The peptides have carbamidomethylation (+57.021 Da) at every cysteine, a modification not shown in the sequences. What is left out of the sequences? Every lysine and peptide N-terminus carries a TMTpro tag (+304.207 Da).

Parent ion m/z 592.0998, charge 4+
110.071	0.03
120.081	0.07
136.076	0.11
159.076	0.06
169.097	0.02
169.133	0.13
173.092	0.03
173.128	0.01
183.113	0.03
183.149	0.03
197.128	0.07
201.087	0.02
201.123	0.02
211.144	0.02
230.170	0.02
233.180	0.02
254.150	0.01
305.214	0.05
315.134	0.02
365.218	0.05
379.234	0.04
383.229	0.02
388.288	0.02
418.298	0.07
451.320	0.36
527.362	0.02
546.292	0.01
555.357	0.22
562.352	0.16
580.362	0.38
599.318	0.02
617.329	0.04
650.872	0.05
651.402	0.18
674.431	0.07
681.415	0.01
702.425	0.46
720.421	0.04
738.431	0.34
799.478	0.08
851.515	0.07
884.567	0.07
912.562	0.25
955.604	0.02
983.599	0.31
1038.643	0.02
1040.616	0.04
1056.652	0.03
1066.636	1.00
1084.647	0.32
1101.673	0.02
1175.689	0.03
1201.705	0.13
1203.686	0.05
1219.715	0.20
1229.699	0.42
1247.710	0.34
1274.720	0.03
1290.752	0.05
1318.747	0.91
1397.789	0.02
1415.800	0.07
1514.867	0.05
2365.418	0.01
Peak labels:
y1 +K 451.320
y2 +E 580.362
y3 +A 651.402
y4 +S 738.431
y5 +I 851.515
b1 +I 418.298
b2 +H 555.357
b3 +F 702.425
b4 +P 799.478
b5 +L 912.562
b6 +A 983.599
b7 +T 1084.647
b8 +Y 1247.710
b9 +A 1318.747
b10 +P 1415.800
b11 +V 1514.867
y2-H2O 562.352
y4-H2O 720.421
b7-H2O 1066.636
b8-H2O 1229.699
b9-H2O^2+ 650.872
b10-H2O 1397.789
a2 527.362
a3 674.431
a5 884.567
a6 955.604
a7 1056.652
a8 1219.715
a9 1290.752
internal SA 159.076
internal AP 169.097
internal PV-CO 169.133
internal AT 173.092
internal IS-CO 173.128
internal IS-H2O 183.113
internal PL-CO 183.149
internal PV 197.128
internal AE 201.087
internal IS 201.123
internal PL 211.144
internal PLAT 383.229
internal PLATY 546.292
internal PLATYA 617.329
immonium H 110.071
immonium F 120.081
immonium Y 136.076
tag ion 305.214
Candidate sequences:
1) IHFPLATYAPVISAEK	secure, 99%
Elemental formula: C100[13C]14H179N21[15N]4O28
Precursor error: -0.1 ppm
Backbone bonds with an ion: 15 of 15
Stretches of unproven order: none

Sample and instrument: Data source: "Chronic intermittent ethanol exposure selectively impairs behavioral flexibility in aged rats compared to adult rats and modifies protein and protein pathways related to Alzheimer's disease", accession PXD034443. Source species: Rattus norvegicus. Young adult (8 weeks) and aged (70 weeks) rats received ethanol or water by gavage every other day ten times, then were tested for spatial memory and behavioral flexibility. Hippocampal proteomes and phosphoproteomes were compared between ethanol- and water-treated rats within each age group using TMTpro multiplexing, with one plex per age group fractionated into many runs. Conditions of this sample: material: hippocampus; time: aged (70 weeks old at start); tmt mix: ethanol gavage and water gavage rats; fraction: 24. Proteolysis: trypsin. Instrument = Q Exactive HF.